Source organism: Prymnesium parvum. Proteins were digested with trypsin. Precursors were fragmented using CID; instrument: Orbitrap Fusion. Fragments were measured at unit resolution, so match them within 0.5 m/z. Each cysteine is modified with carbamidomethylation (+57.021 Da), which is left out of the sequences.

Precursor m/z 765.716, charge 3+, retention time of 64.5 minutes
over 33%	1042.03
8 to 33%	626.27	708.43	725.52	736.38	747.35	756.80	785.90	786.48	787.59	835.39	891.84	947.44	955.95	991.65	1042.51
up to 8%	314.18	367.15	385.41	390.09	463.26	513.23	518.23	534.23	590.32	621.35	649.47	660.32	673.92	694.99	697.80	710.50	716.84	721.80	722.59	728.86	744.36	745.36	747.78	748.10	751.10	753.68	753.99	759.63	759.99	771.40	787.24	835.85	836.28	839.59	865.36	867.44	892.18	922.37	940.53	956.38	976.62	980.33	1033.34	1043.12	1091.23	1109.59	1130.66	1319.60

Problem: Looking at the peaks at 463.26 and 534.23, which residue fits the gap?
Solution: Here the gap is 70.97, a match for alanine (A) with its residue mass of 71.04.

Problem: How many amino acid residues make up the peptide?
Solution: Length: 21 residues.

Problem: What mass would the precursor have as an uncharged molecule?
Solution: That works out to 2294.126 Da: (m/z − 1.00728) × 3.

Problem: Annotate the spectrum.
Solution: 463.26 [y_4+], 534.23 [y_5+ +A], 736.38 [y_7+ +SD], 865.36 [y_8+ +E], 980.33 [y_9+ +D], 1109.59 [y_10+ +E], 1319.60 [y_12+ +PL], 660.32 [y_12++], 728.86 [y_13++ +H], 785.90 [y_14++ +N], 835.39 [y_15++ +V], 891.84 [y_16++ +I], 955.95 [y_17++ +Q], 991.65 [y_18++ +A], 1042.03 [y_19++ +T], 314.18 [b_3+ +IVT], 385.41 [b_4+ +A], 513.23 [b_5+ +Q], 626.27 [b_6+ +I], 725.52 [b_7+ +V], 839.59 [b_8+ +N], 976.62 [b_9+ +H], 708.43 [b_7-NH3+], 947.44 [y_17-NH3++ or y_17-H2O++]

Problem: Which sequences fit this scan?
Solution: IVTAQIVNHPLEDESDASQTK
How sure: high, 99%
Lower-ranked matches: none

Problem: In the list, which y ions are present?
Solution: y4, y5, y7, y8, y9, y10, y12, y13, y14, y15, y16, y17, y18 and y19.

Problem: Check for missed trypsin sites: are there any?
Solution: None.